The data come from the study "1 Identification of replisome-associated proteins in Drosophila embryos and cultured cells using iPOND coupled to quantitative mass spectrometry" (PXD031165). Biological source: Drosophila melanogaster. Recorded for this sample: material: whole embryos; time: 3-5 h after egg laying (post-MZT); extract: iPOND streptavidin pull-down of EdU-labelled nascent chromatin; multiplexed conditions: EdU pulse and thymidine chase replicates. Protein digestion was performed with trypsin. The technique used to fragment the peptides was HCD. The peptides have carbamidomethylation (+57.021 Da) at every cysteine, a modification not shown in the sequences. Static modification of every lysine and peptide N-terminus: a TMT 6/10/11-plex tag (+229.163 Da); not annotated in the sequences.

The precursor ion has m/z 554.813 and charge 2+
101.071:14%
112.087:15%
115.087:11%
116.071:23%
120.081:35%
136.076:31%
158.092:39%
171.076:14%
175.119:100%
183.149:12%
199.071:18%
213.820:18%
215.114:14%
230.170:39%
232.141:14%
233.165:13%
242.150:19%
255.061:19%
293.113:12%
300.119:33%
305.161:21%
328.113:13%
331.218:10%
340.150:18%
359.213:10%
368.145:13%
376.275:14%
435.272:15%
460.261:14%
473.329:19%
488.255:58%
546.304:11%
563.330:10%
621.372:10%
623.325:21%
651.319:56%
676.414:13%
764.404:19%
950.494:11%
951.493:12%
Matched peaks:
mz,ion
175.119,y1
232.141,y2
621.372,y5
359.213,b1
488.255,b2
651.319,b3
764.404,b4
158.092,y1-NH3
215.114,y2-NH3
331.218,a1
460.261,a2
623.325,a3
546.304,parent-NH3++
293.113,internal EY
112.087,Imm-R-NH3
136.076,Imm-Y
230.170,cleaved tag
Proposed sequence: EEYLLGR, probability 0.99
Theoretical neutral mass: 1107.6127 Da | Intensity explained: 55% | Cleavages seen: 6 of 6 | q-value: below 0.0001 | Taxon: Drosophila melanogaster | Order not shown by the fragments: none